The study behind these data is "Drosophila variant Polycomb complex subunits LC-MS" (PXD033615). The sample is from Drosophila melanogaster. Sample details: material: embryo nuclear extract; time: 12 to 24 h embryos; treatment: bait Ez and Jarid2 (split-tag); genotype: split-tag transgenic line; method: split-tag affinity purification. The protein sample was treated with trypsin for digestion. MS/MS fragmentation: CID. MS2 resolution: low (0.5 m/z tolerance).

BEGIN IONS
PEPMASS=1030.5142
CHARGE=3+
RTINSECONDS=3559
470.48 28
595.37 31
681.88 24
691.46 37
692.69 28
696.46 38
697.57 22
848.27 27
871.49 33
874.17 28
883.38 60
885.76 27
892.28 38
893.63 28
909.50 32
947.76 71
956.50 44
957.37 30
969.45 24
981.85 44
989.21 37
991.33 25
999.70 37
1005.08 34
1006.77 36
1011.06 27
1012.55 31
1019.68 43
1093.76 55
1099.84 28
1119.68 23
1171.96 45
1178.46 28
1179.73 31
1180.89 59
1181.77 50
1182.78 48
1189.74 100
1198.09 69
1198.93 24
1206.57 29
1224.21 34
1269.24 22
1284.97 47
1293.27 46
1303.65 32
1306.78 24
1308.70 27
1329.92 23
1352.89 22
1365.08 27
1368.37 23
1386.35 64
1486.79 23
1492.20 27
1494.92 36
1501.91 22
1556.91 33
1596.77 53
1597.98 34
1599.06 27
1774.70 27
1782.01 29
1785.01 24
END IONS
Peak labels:
mz,ion
691.46,y7
1308.70,y13
1596.77,y16 +SNS
1012.55,y21^2
595.37,b5
696.46,b6 +T
848.27,b17^2
1782.01,b18 +S
999.70,b20^2 +ES
1099.84,b22^2 +SN
1293.27,b26^2
1179.73,y12 or b11
697.57,b6 iso1
Best candidate: LRDLPTPESGIGGSLSNSESSNSIADAISSK
Posterior probability: 0.90
Alternatives: -
Chemical formula: C127H213N37O52; Theoretical neutral mass: 3088.5160 Da; Bonds covered: 10 of 30; Source protein: Zinc finger protein jing (jing, Q7KHG2)